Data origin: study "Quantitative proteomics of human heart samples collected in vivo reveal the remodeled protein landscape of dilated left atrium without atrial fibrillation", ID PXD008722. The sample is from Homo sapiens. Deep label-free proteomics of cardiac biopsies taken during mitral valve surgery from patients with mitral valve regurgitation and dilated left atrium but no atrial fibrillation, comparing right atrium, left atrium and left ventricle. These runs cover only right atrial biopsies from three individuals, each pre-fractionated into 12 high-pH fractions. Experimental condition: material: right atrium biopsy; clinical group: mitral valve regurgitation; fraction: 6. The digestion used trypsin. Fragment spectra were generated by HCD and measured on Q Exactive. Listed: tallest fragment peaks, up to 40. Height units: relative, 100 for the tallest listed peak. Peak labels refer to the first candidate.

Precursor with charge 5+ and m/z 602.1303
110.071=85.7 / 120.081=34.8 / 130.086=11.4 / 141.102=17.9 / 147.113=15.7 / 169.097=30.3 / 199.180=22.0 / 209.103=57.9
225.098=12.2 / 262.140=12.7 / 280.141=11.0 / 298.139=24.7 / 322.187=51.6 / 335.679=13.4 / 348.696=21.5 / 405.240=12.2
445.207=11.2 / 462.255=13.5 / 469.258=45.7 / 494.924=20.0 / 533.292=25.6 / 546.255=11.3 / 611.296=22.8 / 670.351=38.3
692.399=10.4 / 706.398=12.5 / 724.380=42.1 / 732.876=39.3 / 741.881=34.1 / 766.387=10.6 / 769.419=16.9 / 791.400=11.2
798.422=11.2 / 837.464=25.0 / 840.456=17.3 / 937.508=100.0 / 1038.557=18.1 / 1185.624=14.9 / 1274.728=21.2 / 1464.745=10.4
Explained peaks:
147.113 y1
262.140 y2
462.255 y4
533.292 y5
670.351 y6
335.679 y6++
769.419 y7
840.456 y8
937.508 y9
469.258 y9++
1038.557 y10
1185.624 y11
741.881 y14++
494.924 y14+++
798.422 y15++
611.296 b5
724.380 b6
837.464 b7
1274.728 b12
706.398 b13++
130.086 y1-NH3
1464.745 y14-H2O
732.876 y14-H2O++
199.180 a2
141.102 int. PA-CO
169.097 int. PA
209.103 int. AH
225.098 int. SH
280.141 int. AAH
298.139 int. PAE
322.187 int. AHL
445.207 int. PAEF
546.255 int. PAEFT
110.071 imm H
120.081 imm F
Candidate: LLSHC[+57.0215]LLVT[-18.0106]LAAHLPAEFTPAVHASLDK
Confidence: 80%
Close rivals: other (20%)
Neutral mass: 3005.615 Da